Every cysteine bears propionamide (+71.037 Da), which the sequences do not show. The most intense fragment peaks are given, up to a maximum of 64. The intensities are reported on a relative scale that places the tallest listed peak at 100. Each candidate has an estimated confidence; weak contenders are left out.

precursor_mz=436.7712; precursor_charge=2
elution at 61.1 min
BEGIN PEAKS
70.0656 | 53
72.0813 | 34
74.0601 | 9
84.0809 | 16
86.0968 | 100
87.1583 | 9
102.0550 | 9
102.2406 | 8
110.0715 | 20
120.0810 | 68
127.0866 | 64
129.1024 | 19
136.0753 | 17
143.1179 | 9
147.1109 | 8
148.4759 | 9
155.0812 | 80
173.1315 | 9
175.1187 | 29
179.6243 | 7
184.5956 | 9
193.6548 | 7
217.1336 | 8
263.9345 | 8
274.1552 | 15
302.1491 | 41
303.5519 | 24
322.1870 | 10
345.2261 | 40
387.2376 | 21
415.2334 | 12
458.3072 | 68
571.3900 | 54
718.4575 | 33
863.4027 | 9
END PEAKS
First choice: GPFLLGIR
Conf.: 99%
Runners-up: none found
Chemical formula: C42H69N11O9
Mass error: -0.1 ppm
Intensity explained: 73%
Cleavages seen: 5 of 7
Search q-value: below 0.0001
Protein: Cytoplasmic aconitate hydratase (ACO1, Q0VCU1)
Order not fixed by the main ion series: G1-P2, G6-I7
Annotation:
70.0656: imm. P
86.0968: imm. L/I
120.0810: imm. F
127.0866: a2
155.0812: b2
175.1187: y1
274.1552: a3
302.1491: b3
345.2261: y3
387.2376: a4
415.2334: b4
458.3072: y4
571.3900: y5
718.4575: y6

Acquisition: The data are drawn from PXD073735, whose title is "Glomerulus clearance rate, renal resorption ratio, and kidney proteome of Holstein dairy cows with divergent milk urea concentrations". The sample under study is from Bos taurus. Recorded for this sample: strain: German Holstein; material: kidney cortex and medulla; medium: total mixed ration, 15% crude protein. Digestion of the proteins employed trypsin. These spectra were measured on Q Exactive HF.